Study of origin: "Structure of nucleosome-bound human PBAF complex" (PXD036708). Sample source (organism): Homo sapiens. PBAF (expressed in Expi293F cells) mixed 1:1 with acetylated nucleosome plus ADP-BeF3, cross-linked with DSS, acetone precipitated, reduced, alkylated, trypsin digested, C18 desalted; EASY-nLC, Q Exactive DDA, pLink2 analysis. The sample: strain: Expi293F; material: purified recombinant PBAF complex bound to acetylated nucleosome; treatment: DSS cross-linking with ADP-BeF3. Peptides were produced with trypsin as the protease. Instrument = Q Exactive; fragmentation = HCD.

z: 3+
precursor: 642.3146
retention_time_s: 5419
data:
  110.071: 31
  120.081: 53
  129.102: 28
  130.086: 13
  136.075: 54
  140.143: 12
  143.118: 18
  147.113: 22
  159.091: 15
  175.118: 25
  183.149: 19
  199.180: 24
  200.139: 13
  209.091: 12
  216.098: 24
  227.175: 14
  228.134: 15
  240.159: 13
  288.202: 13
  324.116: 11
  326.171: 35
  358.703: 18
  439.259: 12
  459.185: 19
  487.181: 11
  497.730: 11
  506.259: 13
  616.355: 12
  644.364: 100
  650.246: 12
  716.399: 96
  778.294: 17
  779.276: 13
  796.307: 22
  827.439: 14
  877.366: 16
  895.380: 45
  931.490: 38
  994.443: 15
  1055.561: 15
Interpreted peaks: y1-18 at 129.102, y1-17 at 130.086, Y immonium at 136.075, y1 at 147.113, b2-17 at 209.091, int. SQ at 216.098, b3-17 at 324.116, int. PID at 326.171, y6^2+ at 358.703, b4-17 at 487.181, y4 at 506.259, b5-17 at 650.246, y6 at 716.399, b6-18 at 778.294, b6-17 at 779.276, b6 at 796.307, y7-17 at 827.439, b7-18 at 877.366, b7 at 895.380, y8 at 931.490, b8 at 994.443
Proposed sequence: QPDYYEVVSQPIDLMK (very likely, 90%)
Formula: C87H133N19O28S
Calculated mass: 1923.9288 Da
Backbone bonds with an ion: 6 of 15
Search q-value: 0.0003
Protein's organism: Homo sapiens
Observed mass: 1923.922 Da
Termini: one end was not made by the enzyme
Residues whose order the peaks leave open: Q1-E6, S9-Q10, P11-I12, D13-M15